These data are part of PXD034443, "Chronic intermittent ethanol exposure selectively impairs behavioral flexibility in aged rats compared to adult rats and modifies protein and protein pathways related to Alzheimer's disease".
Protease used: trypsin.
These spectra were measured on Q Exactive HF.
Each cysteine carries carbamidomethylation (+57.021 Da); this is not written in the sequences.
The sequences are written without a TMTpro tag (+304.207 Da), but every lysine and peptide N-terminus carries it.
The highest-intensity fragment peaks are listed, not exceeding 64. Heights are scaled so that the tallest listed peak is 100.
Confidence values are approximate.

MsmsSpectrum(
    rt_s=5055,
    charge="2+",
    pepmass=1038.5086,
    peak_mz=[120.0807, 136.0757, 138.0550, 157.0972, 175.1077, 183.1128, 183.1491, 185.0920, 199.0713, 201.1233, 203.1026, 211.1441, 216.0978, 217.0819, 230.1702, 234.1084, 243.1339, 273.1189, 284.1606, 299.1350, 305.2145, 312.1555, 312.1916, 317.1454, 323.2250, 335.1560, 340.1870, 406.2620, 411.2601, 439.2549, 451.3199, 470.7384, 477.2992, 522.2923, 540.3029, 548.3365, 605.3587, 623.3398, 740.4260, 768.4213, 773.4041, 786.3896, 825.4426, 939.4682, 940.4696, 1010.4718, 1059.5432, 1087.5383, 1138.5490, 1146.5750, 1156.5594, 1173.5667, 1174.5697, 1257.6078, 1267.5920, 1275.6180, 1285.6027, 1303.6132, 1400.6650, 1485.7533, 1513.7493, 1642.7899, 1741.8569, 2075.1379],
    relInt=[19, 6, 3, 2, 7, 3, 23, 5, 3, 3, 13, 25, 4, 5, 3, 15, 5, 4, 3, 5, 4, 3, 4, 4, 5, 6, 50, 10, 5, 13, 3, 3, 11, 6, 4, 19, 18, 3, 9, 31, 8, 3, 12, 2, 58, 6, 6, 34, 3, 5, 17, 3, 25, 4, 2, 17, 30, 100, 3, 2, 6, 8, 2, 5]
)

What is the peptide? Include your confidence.
TAAGYGDFSEPLEVTTN
How sure: 99%

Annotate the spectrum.
b(10) 1303.6132
b(7) 940.4696
int. EPL 340.1870
b(8) 1087.5383
b(5) 768.4213
b(10)-H2O 1285.6027
b(9) 1174.5697
int. PL 211.1441
int. PL-CO 183.1491
b(3) 548.3365
imm(F) 120.0807
b(4) 605.3587
a(10) 1275.6180
b(9)-H2O 1156.5594
y(2) 234.1084
int. PLEV 439.2549
int. TT 203.1026
b(6) 825.4426
b(2) 477.2992
b(1) 406.2620
a(5) 740.4260
y(7) 773.4041
b(13) 1642.7899
int. TT-CO 175.1077
a(8) 1059.5432
b(12) 1513.7493
y(3) 335.1560
imm(Y) 136.0757
int. TT-H2O 185.0920
y(2)-NH3 217.0819
a(9) 1146.5750
int. LE 243.1339
int. PLEVT 540.3029
cleaved tag 305.2145
y(3)-H2O 317.1454
y(2)-H2O 216.0978
int. VT 201.1233
int. VT-H2O 183.1128
b(11) 1400.6650
b(14) 1741.8569
a(12) 1485.7533

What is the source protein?
receptor protein-tyrosine kinase (Epha4, D3ZZK3), residues 517 to 533.

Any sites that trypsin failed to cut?
None present.

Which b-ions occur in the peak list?
b1, b2, b3, b4, b5, b6, b7, b8, b9, b10, b11, b12, b13 and b14.